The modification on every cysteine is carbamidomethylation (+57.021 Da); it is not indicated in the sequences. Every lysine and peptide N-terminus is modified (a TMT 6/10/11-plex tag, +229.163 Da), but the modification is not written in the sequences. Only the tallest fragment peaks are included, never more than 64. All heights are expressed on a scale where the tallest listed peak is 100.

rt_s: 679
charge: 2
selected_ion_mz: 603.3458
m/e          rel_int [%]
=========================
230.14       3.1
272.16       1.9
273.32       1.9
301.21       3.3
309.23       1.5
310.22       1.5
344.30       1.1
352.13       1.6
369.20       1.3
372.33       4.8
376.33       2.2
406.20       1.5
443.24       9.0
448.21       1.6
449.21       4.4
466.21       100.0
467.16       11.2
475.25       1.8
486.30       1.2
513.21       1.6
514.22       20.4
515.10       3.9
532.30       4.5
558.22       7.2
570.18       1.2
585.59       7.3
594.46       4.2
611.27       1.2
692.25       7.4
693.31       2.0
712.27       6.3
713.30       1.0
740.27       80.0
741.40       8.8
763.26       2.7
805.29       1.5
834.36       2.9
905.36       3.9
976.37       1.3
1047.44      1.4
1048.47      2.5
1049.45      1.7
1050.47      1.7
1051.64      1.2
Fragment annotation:
466.21: y4
740.27: b6
514.22: b4
467.16: y4 isotope
443.24: b3
741.40: b6 isotope
692.25: y6
712.27: a6
372.33: b2
449.21: y4-NH3
594.46: prec-H2O 2+
905.36: y9
515.10: b4 isotope
301.21: b1
834.36: y8
763.26: y7
693.31: y6 isotope
611.27: b5
Suggested sequence: AAAAPEPPPR - very high, 99%
Modified residues: only the fixed ones
Molecular formula: C51[13C]4H89N14[15N]O15
Calculated mass: 1204.6767 Da
Precursor mass error: +0.3 ppm
Bond coverage: 6 of 9
Taxon: Homo sapiens
Observed mass: 1204.677 Da
Residues whose order the peaks leave open: P7-R10

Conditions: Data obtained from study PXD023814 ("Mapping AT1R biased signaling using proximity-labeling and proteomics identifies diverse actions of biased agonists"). The sample was sourced from Homo sapiens. Conditions of this sample: material: cells (streptavidin-enriched proximity-labeled proteins); genotype: doxycycline-inducible AT1R-APEX overexpression; extract: biotin-streptavidin enrichment; method: TMT multiplexed labeling, Orbitrap. The enzyme used for digestion was trypsin. Method used for fragmentation: CID. Low-resolution MS/MS; allow 0.5 m/z on fragment masses.